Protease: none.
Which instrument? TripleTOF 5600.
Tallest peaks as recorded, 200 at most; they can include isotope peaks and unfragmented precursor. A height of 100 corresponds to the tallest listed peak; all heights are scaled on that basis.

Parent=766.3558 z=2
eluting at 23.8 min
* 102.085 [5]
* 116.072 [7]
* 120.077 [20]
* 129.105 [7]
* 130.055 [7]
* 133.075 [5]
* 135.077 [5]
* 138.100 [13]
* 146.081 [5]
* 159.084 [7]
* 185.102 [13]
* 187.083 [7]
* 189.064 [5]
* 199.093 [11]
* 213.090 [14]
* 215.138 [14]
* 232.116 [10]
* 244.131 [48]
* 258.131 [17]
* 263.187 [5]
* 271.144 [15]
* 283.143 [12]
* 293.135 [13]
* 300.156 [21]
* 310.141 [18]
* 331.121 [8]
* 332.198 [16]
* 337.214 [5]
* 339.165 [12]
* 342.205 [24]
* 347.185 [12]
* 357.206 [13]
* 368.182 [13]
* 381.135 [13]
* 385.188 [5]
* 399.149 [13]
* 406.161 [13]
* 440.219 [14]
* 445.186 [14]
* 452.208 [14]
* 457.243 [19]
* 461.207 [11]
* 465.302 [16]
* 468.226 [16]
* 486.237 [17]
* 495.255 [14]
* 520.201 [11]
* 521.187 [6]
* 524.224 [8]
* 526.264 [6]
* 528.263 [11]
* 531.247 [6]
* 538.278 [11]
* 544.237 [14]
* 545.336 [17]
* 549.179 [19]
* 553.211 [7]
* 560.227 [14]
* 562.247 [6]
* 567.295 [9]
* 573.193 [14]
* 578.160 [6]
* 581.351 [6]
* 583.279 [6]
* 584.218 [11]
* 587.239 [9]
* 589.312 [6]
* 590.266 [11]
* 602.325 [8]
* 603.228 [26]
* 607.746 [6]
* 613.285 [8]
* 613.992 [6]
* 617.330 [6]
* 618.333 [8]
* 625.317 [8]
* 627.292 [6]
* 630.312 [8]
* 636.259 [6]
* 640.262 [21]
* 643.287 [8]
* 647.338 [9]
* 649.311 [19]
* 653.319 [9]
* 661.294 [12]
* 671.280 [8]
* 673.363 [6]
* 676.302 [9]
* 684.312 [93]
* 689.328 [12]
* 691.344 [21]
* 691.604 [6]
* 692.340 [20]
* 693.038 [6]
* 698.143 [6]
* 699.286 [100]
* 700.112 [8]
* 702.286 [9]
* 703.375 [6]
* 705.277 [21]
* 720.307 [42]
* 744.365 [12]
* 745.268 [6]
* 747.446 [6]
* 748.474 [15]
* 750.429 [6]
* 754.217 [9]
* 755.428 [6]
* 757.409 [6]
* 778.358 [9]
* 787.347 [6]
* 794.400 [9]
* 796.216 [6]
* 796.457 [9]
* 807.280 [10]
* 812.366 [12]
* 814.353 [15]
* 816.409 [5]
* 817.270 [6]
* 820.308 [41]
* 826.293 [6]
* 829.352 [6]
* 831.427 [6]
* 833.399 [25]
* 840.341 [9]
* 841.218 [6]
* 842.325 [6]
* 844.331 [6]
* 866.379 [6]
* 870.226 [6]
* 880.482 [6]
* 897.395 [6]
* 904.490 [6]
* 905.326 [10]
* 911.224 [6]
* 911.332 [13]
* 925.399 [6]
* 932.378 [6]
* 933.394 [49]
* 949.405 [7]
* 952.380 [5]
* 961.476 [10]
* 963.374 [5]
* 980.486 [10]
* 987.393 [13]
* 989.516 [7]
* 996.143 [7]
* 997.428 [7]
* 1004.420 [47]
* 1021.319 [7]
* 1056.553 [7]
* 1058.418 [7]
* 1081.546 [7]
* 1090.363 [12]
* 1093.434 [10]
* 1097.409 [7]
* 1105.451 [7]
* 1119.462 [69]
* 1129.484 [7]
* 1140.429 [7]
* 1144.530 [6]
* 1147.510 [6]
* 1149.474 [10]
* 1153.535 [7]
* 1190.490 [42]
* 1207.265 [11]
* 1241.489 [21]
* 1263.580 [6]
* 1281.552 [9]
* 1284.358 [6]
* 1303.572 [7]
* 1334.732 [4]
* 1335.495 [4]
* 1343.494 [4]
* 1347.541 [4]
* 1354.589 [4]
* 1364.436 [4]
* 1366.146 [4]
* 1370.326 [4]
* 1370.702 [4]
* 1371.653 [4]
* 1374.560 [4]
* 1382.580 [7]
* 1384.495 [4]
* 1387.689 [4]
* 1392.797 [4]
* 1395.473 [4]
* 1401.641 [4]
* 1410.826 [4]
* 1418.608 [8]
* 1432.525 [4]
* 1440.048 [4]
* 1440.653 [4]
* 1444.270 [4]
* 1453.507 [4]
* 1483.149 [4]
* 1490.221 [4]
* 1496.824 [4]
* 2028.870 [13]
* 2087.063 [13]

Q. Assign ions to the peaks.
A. int DLA (300.156) | b3 (342.205) | b5 (528.263) | y10++ (560.227) | y11-NH3++ (587.239) | y12-H2O++ (643.287) | y6 (705.277) | y7 (820.308) | y8 (933.394) | y9-NH3 (987.393) | y9 (1004.420) | y10 (1119.462) | y11 (1190.490) | y12 (1303.572) | y13 (1418.608)

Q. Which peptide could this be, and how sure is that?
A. LDLADALDDQDDGR (prob. 99%)

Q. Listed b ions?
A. b3 and b5.

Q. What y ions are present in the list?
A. y6, y7, y8, y9, y10, y11, y12 and y13.

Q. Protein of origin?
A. CD99 antigen-like protein 2 (CD99L2, Q8TCZ2), residues 71 to 84.

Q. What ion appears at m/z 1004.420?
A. The ion at m/z 1004.420 is y9, corresponding to the last 9 residues (ALDDQDDGR), charge 1+.